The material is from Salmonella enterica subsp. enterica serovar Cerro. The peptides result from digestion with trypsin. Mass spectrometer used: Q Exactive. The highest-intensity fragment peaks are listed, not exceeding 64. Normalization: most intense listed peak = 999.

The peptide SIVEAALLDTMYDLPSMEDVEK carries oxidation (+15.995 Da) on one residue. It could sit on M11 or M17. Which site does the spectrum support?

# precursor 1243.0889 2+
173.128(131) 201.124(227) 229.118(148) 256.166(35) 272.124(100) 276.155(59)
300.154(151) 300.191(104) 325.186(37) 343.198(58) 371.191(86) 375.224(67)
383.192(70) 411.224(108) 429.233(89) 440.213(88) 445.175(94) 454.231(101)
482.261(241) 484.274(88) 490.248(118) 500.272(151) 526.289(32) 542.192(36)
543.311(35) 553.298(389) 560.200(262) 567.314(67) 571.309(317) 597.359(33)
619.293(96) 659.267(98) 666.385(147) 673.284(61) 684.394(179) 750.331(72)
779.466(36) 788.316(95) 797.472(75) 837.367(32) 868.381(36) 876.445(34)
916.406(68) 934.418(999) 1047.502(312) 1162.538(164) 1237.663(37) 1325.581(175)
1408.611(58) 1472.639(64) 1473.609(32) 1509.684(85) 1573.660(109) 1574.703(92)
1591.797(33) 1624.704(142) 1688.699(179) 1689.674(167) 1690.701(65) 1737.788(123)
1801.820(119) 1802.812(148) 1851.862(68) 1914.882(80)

M11 accounts for y8+ at 934.418, y9+ at 1047.502 and y11+ at 1325.581, which M17 cannot do. SIVEAALLDTM[Oxidation]YDLPSMEDVEK, modified at M11.

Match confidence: near certain, 99%
Annotated peaks: 173.128 [a2+], 201.124 [b2+], 229.118 [int(VE)], 256.166 [int(AAL)], 272.124 [int(EAA)], 276.155 [y2+], 300.154 [int(VEA)], 300.191 [b3+], 371.191 [int(VEAA)], 375.224 [y3+], 411.224 [b4-H2O+], 429.233 [b4+], 445.175 [int(PSME)], 482.261 [b5-H2O+], 490.248 [y4+], 500.272 [b5+], 543.311 [a6+], 553.298 [b6-H2O+], 560.200 [int(PSMED)], 571.309 [b6+], 619.293 [y5+], 659.267 [int(PSMEDV)], 666.385 [b7-H2O+], 684.394 [b7+], 750.331 [y6+], 779.466 [b8-H2O+], 797.472 [b8+], 837.367 [y7+], 916.406 [y8-H2O+], 934.418 [y8+], 1047.502 [y9+], 1162.538 [y10+], 1325.581 [y11+], 1472.639 [y12+], 1509.684 [y13-CH4SO+], 1573.660 [y13+], 1624.704 [y14-CH4SO+], 1688.699 [y14+], 1737.788 [y15-CH4SO+], 1914.882 [y16+]